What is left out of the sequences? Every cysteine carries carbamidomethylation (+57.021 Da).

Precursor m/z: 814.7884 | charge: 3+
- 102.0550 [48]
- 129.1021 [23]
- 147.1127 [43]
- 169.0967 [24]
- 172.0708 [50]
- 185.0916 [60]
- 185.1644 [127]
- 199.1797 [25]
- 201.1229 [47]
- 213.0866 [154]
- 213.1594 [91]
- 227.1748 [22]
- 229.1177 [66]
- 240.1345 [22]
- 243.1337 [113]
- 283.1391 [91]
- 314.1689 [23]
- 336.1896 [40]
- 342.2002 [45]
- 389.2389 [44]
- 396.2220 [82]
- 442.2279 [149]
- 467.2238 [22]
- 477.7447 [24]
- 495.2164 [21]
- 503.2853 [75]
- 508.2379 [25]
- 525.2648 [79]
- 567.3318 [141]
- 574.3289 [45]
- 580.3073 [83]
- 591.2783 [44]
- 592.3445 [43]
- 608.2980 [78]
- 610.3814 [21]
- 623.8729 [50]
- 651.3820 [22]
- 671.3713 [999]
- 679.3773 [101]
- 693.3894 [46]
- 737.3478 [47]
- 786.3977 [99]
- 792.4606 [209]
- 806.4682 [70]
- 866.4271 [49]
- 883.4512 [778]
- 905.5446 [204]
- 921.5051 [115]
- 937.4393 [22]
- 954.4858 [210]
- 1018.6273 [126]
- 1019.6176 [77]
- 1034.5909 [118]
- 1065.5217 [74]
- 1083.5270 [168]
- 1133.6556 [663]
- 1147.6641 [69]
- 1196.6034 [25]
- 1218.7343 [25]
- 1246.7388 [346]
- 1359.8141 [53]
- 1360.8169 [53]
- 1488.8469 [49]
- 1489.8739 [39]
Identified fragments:
* 102.0550 = Imm-E
* 129.1021 = y1-H2O
* 147.1127 = y1
* 169.0967 = int(AP)
* 185.0916 = int(PD-CO)
* 185.1644 = a2
* 199.1797 = int(LL-CO)
* 201.1229 = int(LD-CO)
* 213.0866 = int(PD)
* 213.1594 = b2
* 227.1748 = int(LL)
* 229.1177 = int(LD)
* 243.1337 = int(LE)
* 283.1391 = int(PAN)
* 314.1689 = int(LEA)
* 336.1896 = y6(2+)
* 342.2002 = int(LLD)
* 389.2389 = y3
* 396.2220 = int(PANL)
* 442.2279 = y8(2+)
* 467.2238 = int(DTIH)
* 477.7447 = y9(2+)
* 495.2164 = int(PDPAN)
* 503.2853 = y4
* 525.2648 = int(PANLE)
* 567.3318 = b10(2+)
* 623.8729 = b11(2+)
* 651.3820 = a6
* 671.3713 = y6
* 679.3773 = b6
* 786.3977 = y7
* 792.4606 = b7
* 866.4271 = y8-NH3
* 883.4512 = y8
* 905.5446 = b8
* 954.4858 = y9
* 1018.6273 = b9
* 1065.5217 = y10-H2O
* 1083.5270 = y10
* 1133.6556 = b10
* 1196.6034 = y11
* 1246.7388 = b11
* 1359.8141 = b12
* 1360.8169 = b12 isotope
Sequence: VLDTIHLLLDLLEAPDPANLEK - 0.99
Molecular formula: C111H184N26O35
Theoretical neutral mass: 2441.3417 Da
Error: +0.7 ppm
Matched intensity: 84%
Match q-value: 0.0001
Observed mass: 2441.343 Da
Stretches of unproven order: V1-L2, D3-H6, P17-A18, L20-E21

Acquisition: The sample was digested using trypsin. These spectra were measured on Q Exactive.